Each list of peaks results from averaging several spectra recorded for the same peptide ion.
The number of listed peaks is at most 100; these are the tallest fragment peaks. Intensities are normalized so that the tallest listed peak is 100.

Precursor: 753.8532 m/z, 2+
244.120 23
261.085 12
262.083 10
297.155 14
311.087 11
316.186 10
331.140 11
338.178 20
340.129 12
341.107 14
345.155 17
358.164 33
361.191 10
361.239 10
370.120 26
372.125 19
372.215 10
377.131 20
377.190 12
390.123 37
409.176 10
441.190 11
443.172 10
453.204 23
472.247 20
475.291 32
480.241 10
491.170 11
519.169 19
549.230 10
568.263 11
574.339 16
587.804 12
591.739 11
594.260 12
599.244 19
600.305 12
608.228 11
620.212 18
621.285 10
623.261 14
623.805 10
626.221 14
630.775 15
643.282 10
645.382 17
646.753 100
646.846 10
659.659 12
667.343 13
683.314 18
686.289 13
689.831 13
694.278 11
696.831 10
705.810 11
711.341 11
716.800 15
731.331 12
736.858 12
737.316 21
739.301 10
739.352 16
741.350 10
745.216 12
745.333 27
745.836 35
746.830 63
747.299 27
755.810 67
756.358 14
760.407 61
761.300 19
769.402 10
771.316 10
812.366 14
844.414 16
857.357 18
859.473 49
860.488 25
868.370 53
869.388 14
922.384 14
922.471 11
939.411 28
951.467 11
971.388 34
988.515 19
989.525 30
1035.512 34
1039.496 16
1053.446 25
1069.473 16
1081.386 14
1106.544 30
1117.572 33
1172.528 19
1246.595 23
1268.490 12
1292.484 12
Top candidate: MEEEEVDAVNLTK, 0.99
Modifications: none | Calculated mass: 1505.6919 Da | Bond coverage: 8 of 12
Assignments: 361.24 (y3 +LTK), 574.34 (y5 +VN), 645.38 (y6 +A), 760.41 (y7 +D), 859.47 (y8 +V), 988.52 (y9 +E), 1117.57 (y10 +E), 1246.60 (y11 +E), 623.81 (y11(2+)), 261.09 (b2 +ME), 390.12 (b3 +E), 519.17 (b4 +E), 491.17 (a4), 745.33 (prec-NH3(2+)), 745.84 (prec-NH3(2+) iso1), 860.49 (y8 iso1)

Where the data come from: Sampled organism(s): Zea mays. Peptide fragmentation: CID.